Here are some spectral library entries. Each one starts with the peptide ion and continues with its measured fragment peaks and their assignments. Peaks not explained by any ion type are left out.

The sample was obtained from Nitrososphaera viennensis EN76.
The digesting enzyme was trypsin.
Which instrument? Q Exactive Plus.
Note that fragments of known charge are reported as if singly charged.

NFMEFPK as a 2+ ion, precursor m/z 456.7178
(70.066 0.443) imm P
(84.045 0.069) imm E-H2O
(84.081 0.198) imm K-NH3
(87.056 0.315) a1
(101.108 0.024) imm K
(104.053 0.179) imm M
(120.081 0.785) imm F
(129.102 0.146) y1-H2O
(130.086 0.028) y1-NH3
(147.113 0.252) y1
(226.155 0.166) y2-H2O
(234.123 0.739) a2
(244.166 1.000) y2
(245.094 0.043) b2-NH3
(261.089 0.072) ME internal
(262.119 0.042) b2
(391.234 0.200) y3
(502.265 0.068) y4-H2O
(520.278 0.231) y4
(651.318 0.350) y5
How sure: 0.99

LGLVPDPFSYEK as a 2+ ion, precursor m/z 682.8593
(120.081 0.121) imm F
(129.103 0.047) y1-H2O
(136.076 0.296) imm Y
(143.117 0.023) a2
(147.112 0.035) y1
(171.113 0.174) b2
(185.092 0.035) PD-CO internal
(185.165 0.158) LV-CO internal
(213.087 0.103) PD internal
(213.159 0.052) LV internal
(259.128 0.024) y2-NH3
(284.197 0.976) b3
(439.218 0.026) y3
(491.728 0.025) y8 2+
(526.246 0.054) y4
(770.371 0.814) y6
(885.398 0.030) y7
(982.455 1.000) y8
(1081.514 0.034) y9
How sure: 0.99